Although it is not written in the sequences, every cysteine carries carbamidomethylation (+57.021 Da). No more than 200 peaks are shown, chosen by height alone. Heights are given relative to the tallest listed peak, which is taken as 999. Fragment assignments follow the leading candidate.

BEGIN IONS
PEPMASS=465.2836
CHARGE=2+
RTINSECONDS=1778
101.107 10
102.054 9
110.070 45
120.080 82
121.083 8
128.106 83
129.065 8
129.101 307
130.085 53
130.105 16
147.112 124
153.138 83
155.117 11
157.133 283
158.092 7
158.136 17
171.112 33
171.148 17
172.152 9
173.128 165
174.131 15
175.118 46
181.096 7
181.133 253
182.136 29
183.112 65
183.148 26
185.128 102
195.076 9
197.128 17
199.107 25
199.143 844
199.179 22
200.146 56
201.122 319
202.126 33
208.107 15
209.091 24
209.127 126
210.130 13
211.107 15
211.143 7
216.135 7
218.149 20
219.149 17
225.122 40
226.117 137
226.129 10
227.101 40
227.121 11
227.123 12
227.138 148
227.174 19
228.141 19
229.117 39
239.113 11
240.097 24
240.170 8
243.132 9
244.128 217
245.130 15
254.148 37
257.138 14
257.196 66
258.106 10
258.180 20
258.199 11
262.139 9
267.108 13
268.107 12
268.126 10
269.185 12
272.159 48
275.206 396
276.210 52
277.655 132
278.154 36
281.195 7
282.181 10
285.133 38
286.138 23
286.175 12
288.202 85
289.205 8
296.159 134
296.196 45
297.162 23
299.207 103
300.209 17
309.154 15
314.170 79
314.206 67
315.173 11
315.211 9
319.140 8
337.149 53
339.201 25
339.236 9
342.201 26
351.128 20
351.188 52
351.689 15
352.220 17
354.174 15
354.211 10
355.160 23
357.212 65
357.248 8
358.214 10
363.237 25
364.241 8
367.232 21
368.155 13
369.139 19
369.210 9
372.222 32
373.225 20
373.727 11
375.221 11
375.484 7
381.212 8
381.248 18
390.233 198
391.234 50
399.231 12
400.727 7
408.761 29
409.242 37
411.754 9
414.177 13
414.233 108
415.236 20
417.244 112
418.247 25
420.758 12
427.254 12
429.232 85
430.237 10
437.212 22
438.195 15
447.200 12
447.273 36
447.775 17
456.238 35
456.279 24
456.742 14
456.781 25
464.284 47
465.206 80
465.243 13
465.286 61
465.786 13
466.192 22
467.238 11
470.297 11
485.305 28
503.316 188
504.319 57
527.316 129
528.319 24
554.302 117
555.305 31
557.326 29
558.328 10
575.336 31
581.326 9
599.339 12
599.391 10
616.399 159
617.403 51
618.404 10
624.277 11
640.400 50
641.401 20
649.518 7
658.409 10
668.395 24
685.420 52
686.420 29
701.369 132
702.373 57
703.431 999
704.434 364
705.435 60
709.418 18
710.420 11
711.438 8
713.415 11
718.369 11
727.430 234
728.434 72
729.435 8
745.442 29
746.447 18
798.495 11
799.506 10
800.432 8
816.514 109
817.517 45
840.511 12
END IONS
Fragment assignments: 147.112 y1 +K; 275.206 y2 +K; 390.233 y3 +D; 503.316 y4 +I; 616.399 y5 +L; 703.431 y6 +S; 352.220 y6(2+); 816.514 y7 +L; 408.761 y7(2+); 227.138 b2 +(+42.01)-AL; 314.170 b3 +S; 427.254 b4 +L; 129.101 y1-H2O; 130.085 y1-NH3; 257.196 y2-H2O; 258.180 y2-NH3; 372.222 y3-H2O; 485.305 y4-H2O; 685.420 y6-H2O; 209.127 b2-H2O; 296.159 b3-H2O; 409.242 b4-H2O; 199.143 a2; 286.175 a3; 456.279 prec-H2O(2+); 465.286 prec(2+); 173.128 int(LS-CO); 183.112 int(LS-H2O); 199.179 int(LI-CO); 201.122 int(LS); 216.135 int(DK-CO); 227.174 int(LI); 229.117 int(ID); 244.128 int(DK); 296.196 int(LSL-H2O); 314.206 int(LSL); 342.201 int(LID); 357.212 int(IDK); 429.232 int(SLID); 470.297 int(LIDK); 101.107 imm. K; 130.105 y1-H2O iso1; 174.131 int(LS-CO) iso1; 200.146 a2 iso1; 202.126 int(LS) iso1; 210.130 b2-H2O iso1; 228.141 b2 iso1; 245.130 int(DK) iso1; 258.199 y2-H2O iso1; 276.210 y2 iso1; 297.162 b3-H2O iso1; 315.173 b3 iso1; 315.211 int(LSL) iso1; 358.214 int(IDK) iso1; 391.234 y3 iso1; 430.237 int(SLID) iso1; 456.781 prec-H2O(2+) iso1; 465.786 prec(2+) iso1; 504.319 y4 iso1; 617.403 y5 iso1; 618.404 y5 iso2; 686.420 y6-H2O iso1; 704.434 y6 iso1; 705.435 y6 iso2; 817.517 y7 iso1
Leading candidate: (+42.01)-ALSLIDKK
Chance of being right: 85%
Competing matches: something else, 15%
Formula: C42H76N10O13 | Explained intensity: 59% | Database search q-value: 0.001 | Taxon: Flavobacterium johnsoniae | Precursor neutral mass: 928.553 Da

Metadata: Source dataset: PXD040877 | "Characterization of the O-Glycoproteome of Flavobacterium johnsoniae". Material from Flavobacterium johnsoniae UW101 was analysed. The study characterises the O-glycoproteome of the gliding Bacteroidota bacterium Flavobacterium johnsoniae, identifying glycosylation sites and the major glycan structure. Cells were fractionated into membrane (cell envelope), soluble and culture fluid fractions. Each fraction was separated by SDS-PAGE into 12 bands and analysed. Conditions of this sample: strain: UW101; material: soluble fraction; extract: SDS-PAGE gel bands, trypsin digest. The peptides result from digestion with trypsin. Recorded on Orbitrap Fusion Lumos.